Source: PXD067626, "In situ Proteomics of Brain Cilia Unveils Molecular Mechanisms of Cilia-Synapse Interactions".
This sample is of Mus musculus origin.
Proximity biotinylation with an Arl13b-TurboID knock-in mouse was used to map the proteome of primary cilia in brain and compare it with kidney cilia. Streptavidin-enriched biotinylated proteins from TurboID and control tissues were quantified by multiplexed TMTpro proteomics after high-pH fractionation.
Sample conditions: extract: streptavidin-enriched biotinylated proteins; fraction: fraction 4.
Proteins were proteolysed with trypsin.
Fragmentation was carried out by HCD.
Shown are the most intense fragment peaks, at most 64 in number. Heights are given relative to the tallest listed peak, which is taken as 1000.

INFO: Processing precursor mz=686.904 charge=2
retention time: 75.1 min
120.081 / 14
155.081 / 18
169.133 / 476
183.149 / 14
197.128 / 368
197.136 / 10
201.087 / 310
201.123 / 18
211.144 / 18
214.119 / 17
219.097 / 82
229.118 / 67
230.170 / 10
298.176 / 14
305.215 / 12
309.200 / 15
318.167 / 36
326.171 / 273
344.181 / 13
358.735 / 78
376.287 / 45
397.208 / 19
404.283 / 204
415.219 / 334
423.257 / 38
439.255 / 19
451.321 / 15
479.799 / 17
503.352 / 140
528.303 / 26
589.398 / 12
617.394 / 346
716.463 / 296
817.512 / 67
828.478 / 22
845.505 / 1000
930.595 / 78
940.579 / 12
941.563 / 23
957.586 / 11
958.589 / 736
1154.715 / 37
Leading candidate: (+304.21)-VVNVELPVEA
Confidence in the match: confident
Other possibilities: none
Modifications: a TMTpro tag on the N-terminus; Elemental formula: C56[13C]7H106N12[15N]2O19; Explained intensity: 95%; Bonds covered: 8 of 9; Protein: Heat shock protein 105 kDa (Hsph1, Q61699); Location: 592-601; Observed mass: 1371.793 Da; Termini: one end was not made by the enzyme; Order not shown by the fragments: E9-A10
Matched peaks: b5 (845.505), b6 (958.589), internal PV-CO (169.133), internal PV (197.128), b3 (617.394), y4 (415.219), y2-H2O (201.087), b4 (716.463), internal PVE (326.171), b1 (404.283), b2 (503.352), y2 (219.097), a6 (930.595), internal VE (229.118), a5 (817.512), a1 (376.287), b8 (1154.715), y3 (318.167), y5 (528.303), b6-NH3 (941.563), b5-NH3 (828.478), y4-H2O (397.208), internal VELP (439.255), internal LP (211.144), internal VE-CO (201.123), internal VN (214.119), internal LP-CO (183.149), b6-H2O (940.579), a3 (589.398), cleaved tag (305.215)